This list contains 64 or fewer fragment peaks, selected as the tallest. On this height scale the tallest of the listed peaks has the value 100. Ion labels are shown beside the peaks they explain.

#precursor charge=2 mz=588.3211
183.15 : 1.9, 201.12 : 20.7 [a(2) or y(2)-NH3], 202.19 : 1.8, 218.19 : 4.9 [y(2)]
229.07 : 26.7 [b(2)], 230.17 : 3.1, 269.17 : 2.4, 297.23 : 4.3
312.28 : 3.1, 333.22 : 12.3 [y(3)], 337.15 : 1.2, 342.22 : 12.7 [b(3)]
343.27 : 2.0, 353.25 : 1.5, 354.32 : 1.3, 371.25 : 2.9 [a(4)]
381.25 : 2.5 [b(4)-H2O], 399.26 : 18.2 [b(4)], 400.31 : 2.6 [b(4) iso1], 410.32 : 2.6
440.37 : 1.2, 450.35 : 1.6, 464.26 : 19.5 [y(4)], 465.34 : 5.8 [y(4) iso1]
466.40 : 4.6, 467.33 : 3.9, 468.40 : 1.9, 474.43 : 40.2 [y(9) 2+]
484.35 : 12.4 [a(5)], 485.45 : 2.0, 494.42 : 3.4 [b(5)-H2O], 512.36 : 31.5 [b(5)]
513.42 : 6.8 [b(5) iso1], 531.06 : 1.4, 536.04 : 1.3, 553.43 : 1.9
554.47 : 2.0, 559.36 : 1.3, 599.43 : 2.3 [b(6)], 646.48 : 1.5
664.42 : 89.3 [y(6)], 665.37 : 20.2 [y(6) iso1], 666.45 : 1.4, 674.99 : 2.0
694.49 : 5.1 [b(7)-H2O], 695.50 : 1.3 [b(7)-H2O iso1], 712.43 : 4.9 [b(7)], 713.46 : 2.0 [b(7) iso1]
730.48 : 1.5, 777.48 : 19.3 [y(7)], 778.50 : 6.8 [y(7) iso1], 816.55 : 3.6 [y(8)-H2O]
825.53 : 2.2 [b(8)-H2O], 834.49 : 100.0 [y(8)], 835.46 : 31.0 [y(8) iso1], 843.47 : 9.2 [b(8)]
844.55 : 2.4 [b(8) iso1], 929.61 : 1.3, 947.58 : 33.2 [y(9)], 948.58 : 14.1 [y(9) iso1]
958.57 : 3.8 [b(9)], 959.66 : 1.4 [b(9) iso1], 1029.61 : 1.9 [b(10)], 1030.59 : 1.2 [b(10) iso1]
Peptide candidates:
1. DLLGLSLMDAK, probability 99%
Mods: none
Share of listed intensity explained: 91%
Bonds covered: 9 of 10
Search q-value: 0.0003
Organism: Mesomycoplasma hyopneumoniae
Residues whose order the peaks leave open: D1-L2

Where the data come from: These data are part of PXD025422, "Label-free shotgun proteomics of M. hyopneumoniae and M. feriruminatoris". The study covers Mesomycoplasma hyopneumoniae 232 and Mycoplasma feriruminatoris. Cleavage enzyme: trypsin. Instrument used: LTQ Orbitrap Velos. Fragmentation used: CID. Fragment m/z values are accurate only to about 0.5.